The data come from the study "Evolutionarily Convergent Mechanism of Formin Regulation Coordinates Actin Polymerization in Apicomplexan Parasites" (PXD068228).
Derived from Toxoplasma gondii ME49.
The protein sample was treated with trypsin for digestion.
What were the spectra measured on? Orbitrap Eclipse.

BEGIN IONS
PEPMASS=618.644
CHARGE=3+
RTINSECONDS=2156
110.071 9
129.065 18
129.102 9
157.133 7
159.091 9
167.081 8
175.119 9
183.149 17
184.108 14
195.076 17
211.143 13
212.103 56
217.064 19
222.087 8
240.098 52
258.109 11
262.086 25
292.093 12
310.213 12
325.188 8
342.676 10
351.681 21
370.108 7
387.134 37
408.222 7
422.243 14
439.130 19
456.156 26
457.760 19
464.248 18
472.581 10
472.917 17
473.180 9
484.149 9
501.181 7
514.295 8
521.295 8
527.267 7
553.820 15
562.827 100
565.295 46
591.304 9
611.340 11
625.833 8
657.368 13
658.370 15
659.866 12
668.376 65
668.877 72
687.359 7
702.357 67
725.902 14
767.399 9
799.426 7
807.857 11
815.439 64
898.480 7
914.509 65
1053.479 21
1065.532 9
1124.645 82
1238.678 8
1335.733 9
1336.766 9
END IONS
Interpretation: EQM[Oxidation]NPNPIVLHTTTSR
Reliability: 0.99
Mods: oxidation on M3
Elemental formula: C77H128N24O27S
Calculated mass: 1852.9101 Da
Explained intensity: 74%
Bonds covered: 11 of 15
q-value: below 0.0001
Source protein: Glucose-6-phosphate 1-dehydrogenase (TGME49_278830, A0A125YW58)
Location: 279-294
Taxon: Toxoplasma gondii
Labelled peaks:
immonium H	110.071
y1	175.119
internal-PI-28	183.149
internal-NP-28	184.108
internal-PI	211.143
internal-NP	212.103
b2-18	240.098
b2	258.109
internal-M[Oxidation]N	262.086
internal-PIV	310.213
internal-NPI	325.188
y6-18(2+)	342.676
y6(2+)	351.681
b3-18	387.134
y7(2+)	408.222
internal-PNPI	422.243
y8(2+)	457.760
y4	464.248
internal-M[Oxidation]NPN	473.180
b4-18	501.181
y9(2+)	514.295
y10-18(2+)	553.820
y10(2+)	562.827
y5	565.295
y11-17(2+)	611.340
y12-17(2+)	659.866
y12(2+)	668.376
y12(2+) isotope	668.877
y6	702.357
y7	815.439
y8	914.509
y10	1124.645
y11	1238.678
y12	1335.733